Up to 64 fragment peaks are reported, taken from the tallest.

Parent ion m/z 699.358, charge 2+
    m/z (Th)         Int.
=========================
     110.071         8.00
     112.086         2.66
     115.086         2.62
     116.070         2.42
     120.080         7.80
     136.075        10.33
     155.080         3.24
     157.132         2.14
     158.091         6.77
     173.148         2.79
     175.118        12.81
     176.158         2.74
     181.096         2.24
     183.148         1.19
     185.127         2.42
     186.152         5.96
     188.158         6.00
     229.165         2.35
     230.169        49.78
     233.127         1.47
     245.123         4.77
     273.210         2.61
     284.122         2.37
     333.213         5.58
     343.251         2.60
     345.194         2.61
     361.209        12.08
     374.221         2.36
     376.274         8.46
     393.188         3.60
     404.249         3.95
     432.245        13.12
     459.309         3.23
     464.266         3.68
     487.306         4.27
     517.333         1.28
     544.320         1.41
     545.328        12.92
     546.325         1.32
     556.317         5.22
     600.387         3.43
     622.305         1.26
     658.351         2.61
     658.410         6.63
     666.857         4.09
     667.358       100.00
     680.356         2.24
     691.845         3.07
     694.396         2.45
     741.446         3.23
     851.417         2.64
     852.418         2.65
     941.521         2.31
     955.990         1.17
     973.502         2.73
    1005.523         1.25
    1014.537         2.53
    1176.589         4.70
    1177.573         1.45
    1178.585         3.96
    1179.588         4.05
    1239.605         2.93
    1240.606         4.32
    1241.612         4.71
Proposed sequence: [TMT6plex]-MALLM[Oxidation]AEMSR
ID confidence: confident, 99%
Modified residues: a TMT 6/10/11-plex tag on the N-terminus and oxidation on M5; Molecular formula: C55[13C]4H105N14[15N]O17S3; Calculated mass: 1396.7080 Da; Cleavages seen: 6 of 9; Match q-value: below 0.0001; Residues the ladder does not order: M5-E7, M8-S9
Interpreted peaks: 112.09: imm. R-NH3, 158.09: y1-NH3, 175.12: y1, 230.17: intact tag, 245.12: y2-NH3, 333.21: a1, 361.21: b1, 393.19: y3, 404.25: a2, 432.25: b2, 517.33: a3, 545.33: b3, 658.41: b4, 667.36: parent-CH4SO(2+), 741.45: b5-CH4SO, 941.52: b7-CH4SO, 973.50: y9-CH4SO, 1005.52: b7

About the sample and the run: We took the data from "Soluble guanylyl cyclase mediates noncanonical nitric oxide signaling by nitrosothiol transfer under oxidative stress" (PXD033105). The study's record names Mus musculus and Rattus norvegicus. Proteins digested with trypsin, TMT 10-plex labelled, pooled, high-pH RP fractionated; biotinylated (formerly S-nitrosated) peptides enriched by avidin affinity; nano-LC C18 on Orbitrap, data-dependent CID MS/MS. The digest was prepared with trypsin. MS instrument: Q Exactive HF.